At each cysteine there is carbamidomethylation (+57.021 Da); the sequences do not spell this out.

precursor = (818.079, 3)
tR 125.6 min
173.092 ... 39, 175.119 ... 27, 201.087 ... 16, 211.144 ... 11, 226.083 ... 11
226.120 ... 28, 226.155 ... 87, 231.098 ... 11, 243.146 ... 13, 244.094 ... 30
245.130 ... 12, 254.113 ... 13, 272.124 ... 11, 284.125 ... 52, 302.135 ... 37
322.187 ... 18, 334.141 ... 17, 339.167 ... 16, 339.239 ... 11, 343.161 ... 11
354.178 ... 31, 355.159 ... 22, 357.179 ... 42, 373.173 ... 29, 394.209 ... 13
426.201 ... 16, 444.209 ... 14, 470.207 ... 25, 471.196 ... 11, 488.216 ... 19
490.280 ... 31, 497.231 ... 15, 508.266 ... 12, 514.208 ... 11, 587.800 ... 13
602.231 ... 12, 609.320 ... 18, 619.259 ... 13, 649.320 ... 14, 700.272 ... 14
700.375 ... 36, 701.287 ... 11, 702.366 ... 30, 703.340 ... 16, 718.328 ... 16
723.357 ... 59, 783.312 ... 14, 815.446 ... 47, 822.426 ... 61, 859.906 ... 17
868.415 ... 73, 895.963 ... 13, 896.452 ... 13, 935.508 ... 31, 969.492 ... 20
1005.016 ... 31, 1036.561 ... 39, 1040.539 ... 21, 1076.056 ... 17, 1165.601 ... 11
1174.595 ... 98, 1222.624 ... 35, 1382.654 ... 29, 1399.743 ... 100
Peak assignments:
m/z 173.092: b2
m/z 175.119: y1
m/z 201.087: internal EA
m/z 211.144: internal LP
m/z 226.155: internal PK
m/z 231.098: internal TE
m/z 245.130: internal PF
m/z 254.113: internal EAA-H2O
m/z 272.124: internal EAA
m/z 284.125: b3-H2O
m/z 302.135: b3
m/z 334.141: internal AFD
m/z 339.239: internal LPK
m/z 343.161: internal EAAA
m/z 355.159: b4-H2O
m/z 373.173: b4
m/z 426.201: b5-H2O
m/z 444.209: b5
m/z 490.280: y4
m/z 497.231: b6-H2O
m/z 587.800: y10^2
m/z 700.375: y12^2
m/z 702.366: y6
m/z 815.446: y7
m/z 895.963: y15^2
m/z 969.492: y16^2
m/z 1005.016: y17^2
m/z 1040.539: y18^2
m/z 1076.056: y19^2
m/z 1174.595: y10
m/z 1399.743: y12
Top candidate: ATEAAAFDYLPKPFDLPDLMAR 0.99
Modifications: none
Bonds covered: 12 of 21
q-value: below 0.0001
Taxon: Paracoccus denitrificans
Precursor neutral mass: 2451.215 Da
Probable second peptide in the scan: ENLMMVPGAQCGETLVNTWFR (3+, m/z 818.38): b2 244.094, y2 322.187, b3 357.179, b4 488.216, y3 508.266, y4 609.320, b5 619.259, b6 718.328, y5 723.357, y6 822.426, y7 935.508, y8 1036.561, y9 1165.601, y10 1222.624, y11 1382.654

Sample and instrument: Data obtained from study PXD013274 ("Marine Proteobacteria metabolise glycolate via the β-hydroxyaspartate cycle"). Source organism: Paracoccus denitrificans PD1222. Recorded for this sample: strain: PD1222; material: cells; time: mid-exponential phase; extract: SDS lysate, tryptic peptides (SP3). Digested with trypsin. The spectra were recorded on Q Exactive.